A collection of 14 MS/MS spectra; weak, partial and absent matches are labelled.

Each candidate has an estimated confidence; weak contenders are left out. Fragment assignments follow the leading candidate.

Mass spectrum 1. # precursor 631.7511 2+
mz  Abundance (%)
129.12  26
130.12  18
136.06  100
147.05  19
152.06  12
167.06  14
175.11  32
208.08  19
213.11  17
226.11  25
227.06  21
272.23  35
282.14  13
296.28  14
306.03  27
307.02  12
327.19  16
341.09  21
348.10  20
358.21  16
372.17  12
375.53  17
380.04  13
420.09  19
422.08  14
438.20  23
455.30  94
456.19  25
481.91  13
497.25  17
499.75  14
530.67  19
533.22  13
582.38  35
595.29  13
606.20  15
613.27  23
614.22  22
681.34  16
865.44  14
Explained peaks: 129.12 = y1-H2O; 147.05 = y1; 175.11 = a2; 272.23 = a3; 282.14 = b3-H2O; 341.09 = y6++ or y3-NH3; 358.21 = y3; 438.20 = y4-NH3; 455.30 = y4; 456.19 = y4 isotope; 582.38 = precursor-H3PO4++; 681.34 = y6; 865.44 = y8-H3PO4
Top hit: DSPDS(ph)PEPPNK
Confidence: very likely
Other contenders: DS(ph)PDSPEPPNK, long shot
The site of the modification is ambiguous.
Theoretical neutral mass: 1261.4864 Da
Source protein: Integrator complex subunit 13 (IntS13, Q8QZV7)
Taxon: Mus musculus

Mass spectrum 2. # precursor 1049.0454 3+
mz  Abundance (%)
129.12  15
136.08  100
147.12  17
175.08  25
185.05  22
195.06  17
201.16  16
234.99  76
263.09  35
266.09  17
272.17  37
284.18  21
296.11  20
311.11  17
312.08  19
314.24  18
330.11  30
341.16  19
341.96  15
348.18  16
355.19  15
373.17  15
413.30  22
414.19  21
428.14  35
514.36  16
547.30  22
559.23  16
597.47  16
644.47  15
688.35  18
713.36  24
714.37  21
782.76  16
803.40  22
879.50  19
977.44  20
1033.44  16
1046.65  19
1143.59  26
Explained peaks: none
Top hit: unknown

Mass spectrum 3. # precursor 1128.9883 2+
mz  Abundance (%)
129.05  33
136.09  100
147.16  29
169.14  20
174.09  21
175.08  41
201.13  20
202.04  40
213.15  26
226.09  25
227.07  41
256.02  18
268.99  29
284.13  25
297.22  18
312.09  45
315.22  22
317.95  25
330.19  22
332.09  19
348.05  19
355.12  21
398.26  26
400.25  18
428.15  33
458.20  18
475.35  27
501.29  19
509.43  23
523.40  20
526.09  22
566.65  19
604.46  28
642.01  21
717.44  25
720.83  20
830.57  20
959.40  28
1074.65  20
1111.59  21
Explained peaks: 136.09 = Y immonium; 174.09 = a2; 175.08 = y1; 202.04 = b2; 297.22 = b3-H2O; 312.09 = y2; 315.22 = b3; 398.26 = b4-H2O; 458.20 = y3-NH3; 475.35 = y3; 604.46 = y4; 717.44 = y5; 830.57 = y6; 959.40 = y7; 1074.65 = y8
Top hit: NSITEIS(ph)DNEDELLEYHR
Confidence: toss-up
Other contenders: NSIT(ph)EISDNEDELLEYHR, toss-up
The site of the modification is ambiguous.
Source protein: Pleckstrin homology-like domain family B member 1 (Phldb1, Q6PDH0)
Taxon: Mus musculus

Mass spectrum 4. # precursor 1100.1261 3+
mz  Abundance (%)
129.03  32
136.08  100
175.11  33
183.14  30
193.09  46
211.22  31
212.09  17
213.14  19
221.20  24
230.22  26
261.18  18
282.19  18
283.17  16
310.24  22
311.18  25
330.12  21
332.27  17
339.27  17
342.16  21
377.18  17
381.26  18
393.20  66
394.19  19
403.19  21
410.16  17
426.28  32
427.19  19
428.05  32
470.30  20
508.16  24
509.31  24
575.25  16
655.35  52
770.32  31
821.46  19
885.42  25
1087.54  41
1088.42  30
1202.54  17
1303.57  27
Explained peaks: none
Top hit: no peptide assigned

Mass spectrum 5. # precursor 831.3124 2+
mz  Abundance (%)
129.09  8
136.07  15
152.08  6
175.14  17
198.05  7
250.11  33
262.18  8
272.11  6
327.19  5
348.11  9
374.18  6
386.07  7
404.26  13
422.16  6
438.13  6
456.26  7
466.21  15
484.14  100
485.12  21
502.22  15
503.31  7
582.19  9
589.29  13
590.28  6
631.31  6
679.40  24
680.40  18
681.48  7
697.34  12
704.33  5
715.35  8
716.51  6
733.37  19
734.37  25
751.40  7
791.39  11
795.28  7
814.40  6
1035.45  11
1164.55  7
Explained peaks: none
Top hit: no peptide assigned

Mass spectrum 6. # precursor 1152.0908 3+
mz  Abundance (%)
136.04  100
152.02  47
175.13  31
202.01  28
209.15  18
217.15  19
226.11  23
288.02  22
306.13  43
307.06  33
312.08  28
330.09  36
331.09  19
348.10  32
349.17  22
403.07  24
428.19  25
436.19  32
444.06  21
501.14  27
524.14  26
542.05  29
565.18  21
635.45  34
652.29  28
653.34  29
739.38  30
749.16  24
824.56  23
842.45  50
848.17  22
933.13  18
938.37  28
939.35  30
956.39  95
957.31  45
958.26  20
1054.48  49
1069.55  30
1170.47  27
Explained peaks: none
Top hit: unassigned

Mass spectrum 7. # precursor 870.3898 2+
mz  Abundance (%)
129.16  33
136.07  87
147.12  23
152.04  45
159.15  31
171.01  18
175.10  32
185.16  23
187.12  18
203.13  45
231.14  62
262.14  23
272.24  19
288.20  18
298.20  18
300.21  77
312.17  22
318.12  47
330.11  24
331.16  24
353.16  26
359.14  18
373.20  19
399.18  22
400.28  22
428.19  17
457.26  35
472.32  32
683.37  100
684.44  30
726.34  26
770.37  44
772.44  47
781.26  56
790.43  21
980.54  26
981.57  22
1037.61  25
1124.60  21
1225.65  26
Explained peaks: 129.16 = y1-H2O; 147.12 = y1; 203.13 = a2; 231.14 = b2; 300.21 = b3-H2O; 318.12 = b3; 331.16 = y3; 399.18 = b4-H2O; 457.26 = y5-H3PO4; 683.37 = y7-H3PO4; 684.44 = y7-H3PO4 isotope; 770.37 = y8-H3PO4; 781.26 = y7; 980.54 = y10-H3PO4; 1037.61 = y11-H3PO4; 1124.60 = y12-H3PO4; 1225.65 = y13-H3PO4
Top hit: TESVTSGPLSPEGS(ph)PSK
Confidence: near certain
Theoretical neutral mass: 1738.7662 Da
Source protein: Beta-adducin (Add2, Q9QYB8)
Taxon: Mus musculus

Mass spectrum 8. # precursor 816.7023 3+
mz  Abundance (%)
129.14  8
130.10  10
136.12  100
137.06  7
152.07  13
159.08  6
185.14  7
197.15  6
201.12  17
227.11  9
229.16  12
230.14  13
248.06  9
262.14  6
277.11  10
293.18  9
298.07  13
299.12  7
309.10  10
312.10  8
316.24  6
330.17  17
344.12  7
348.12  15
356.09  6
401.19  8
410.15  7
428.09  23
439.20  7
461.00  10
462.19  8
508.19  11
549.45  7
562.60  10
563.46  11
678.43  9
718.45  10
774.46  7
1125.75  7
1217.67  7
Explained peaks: none
Top hit: none found

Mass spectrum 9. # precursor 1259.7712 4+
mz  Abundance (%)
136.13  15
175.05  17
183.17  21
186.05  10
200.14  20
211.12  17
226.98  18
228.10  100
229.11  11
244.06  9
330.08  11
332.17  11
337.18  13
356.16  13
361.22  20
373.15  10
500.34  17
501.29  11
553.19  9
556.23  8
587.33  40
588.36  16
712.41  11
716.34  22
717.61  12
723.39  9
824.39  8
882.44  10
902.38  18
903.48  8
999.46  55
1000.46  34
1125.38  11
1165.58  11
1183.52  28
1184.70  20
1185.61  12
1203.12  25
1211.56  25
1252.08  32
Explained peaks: none
Top hit: unassigned

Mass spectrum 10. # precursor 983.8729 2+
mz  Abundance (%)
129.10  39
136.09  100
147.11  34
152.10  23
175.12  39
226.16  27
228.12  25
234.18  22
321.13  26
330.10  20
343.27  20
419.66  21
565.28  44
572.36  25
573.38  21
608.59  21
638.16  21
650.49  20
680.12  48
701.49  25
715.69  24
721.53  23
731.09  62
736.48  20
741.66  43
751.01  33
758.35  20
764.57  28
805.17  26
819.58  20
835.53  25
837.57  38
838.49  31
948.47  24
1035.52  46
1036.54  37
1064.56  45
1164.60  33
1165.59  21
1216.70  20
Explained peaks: none
Top hit: none found

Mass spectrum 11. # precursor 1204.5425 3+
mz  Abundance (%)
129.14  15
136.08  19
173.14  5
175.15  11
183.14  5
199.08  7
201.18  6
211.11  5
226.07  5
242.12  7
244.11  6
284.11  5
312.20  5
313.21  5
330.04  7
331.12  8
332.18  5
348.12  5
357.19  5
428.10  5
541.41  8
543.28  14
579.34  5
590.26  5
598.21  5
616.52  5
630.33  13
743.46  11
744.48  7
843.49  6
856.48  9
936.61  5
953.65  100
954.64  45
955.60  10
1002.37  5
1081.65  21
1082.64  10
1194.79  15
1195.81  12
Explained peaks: none
Top hit: unknown

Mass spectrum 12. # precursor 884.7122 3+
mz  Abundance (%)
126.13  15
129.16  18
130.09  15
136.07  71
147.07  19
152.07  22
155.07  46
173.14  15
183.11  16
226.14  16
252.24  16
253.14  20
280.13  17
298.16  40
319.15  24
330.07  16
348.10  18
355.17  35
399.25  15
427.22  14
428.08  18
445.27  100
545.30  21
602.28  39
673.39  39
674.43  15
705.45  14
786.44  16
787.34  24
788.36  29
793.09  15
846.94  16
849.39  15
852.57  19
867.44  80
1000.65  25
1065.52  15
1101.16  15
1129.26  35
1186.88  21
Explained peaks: none
Top hit: no confident match

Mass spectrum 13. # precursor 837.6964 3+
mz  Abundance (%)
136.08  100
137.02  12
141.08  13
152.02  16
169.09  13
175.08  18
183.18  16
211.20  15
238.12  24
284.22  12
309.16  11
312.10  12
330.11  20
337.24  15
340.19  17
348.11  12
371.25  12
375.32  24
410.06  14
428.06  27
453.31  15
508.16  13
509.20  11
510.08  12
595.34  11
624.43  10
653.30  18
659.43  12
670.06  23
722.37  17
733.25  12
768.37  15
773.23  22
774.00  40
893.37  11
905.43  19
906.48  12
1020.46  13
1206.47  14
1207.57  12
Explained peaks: none
Top hit: no reliable match

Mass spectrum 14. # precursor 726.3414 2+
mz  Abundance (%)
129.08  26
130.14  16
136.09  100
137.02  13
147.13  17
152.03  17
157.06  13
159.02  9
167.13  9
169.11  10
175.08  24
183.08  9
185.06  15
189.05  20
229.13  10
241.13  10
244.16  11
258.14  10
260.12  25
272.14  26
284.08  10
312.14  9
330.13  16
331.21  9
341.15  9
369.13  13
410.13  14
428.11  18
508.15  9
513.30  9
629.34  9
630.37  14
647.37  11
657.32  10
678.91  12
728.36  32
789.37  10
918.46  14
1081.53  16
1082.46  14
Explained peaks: none
Top hit: none found

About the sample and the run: The specimen is from Mus musculus. Mass spectrometer: Orbitrap Fusion Lumos. Fragments were measured at unit resolution, so match them within 0.5 m/z.